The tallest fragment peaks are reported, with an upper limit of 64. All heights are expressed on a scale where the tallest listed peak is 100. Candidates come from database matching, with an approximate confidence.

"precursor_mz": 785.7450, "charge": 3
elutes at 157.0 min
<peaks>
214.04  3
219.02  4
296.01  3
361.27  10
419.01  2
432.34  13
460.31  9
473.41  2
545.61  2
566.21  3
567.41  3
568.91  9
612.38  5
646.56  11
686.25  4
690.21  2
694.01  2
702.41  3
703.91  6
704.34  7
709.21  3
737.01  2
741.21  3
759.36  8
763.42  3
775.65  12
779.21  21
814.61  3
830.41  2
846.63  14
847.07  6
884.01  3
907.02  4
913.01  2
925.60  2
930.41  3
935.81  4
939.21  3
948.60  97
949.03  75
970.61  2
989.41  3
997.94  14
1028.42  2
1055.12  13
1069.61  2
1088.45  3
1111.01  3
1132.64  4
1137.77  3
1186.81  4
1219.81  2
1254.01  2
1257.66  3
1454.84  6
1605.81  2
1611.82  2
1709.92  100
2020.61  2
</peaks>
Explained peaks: y4 (473.41), y11(2+) (568.91), y12(2+) +S (612.38), y16 (1709.92), y17(2+) +W (948.60), y18(2+) +V (997.94), y19(2+) +N (1055.12), y19(3+) (703.91), b3 +FVN (361.27), b4 +V (460.31), b5 +W (646.56), b9 (1132.64), b10 +S (1219.81), y7-NH3 (763.42), y16-H2O(2+) (846.63), a4 (432.34)
Match: FVNVWEPLFSPDGSHVAAQVR [0.90]
Mods: none; Chemical formula: C109H159N29O30; Monoisotopic mass: 2354.1808 Da; Mass error: +13.7 ppm; Explained intensity: 57%; Cleavages seen: 7 of 20; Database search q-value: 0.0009; Protein: Tmc redox complex, Uncharacterized protein (tmcD, A0A975GJ51); Organism: Desulfonema limicola; Residues whose order the peaks leave open: F1-V2, E6-F9, P11-A17, A18-R21

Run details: The sample was taken from Desulfonema limicola str. Jadebusen. Proteogenomic study of substrate-dependent catabolic and regulatory networks in the sulfate-reducing family Desulfobacteraceae. This dataset covers shotgun proteomes (soluble fraction) of Desulfonema limicola grown anaerobically with different organic substrates, here butyrate and a fatty acid mix, in biological replicates. Experimental condition: strain: Jadebusen; material: cells; extract: whole-cell urea/thiourea lysate, tryptic in-solution digest (shotgun). Protein digestion was performed with trypsin. Spectra from Bruker Daltonics amaZon series. Low-resolution MS/MS; allow 0.5 m/z on fragment masses.